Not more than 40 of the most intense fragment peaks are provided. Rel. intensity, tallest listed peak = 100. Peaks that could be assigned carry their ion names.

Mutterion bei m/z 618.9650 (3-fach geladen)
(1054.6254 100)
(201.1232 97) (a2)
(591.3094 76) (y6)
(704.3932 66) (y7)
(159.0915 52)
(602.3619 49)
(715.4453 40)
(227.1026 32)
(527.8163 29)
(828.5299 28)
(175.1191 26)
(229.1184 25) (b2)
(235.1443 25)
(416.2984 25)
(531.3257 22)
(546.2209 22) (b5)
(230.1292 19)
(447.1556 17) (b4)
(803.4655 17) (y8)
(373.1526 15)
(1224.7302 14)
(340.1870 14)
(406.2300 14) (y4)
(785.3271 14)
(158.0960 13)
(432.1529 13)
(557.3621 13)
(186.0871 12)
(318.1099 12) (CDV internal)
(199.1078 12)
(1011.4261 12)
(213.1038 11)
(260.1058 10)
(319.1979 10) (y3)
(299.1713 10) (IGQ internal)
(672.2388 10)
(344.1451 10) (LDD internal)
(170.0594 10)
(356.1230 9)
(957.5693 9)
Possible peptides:
* DICDVLDDYVIGQSTAK	99%
PTMs: none | Formula: C79H127N19O30S | Calculated monoisotopic mass: 1853.8717 Da | Intensity explained: 37% | Organism: Ruegeria pomeroyi | Observed mass: 1853.873 Da | Stretches of unproven order: D1-I2, C3-D4, L6-Y9, G12-Q13, T15-K17

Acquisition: The study's record names Alteromonas macleodii and Ruegeria pomeroyi DSS-3. Conditions of this sample: strain: DSS-3; material: cells; medium: acetate. Digestion was done with trypsin. MS used: Orbitrap Fusion.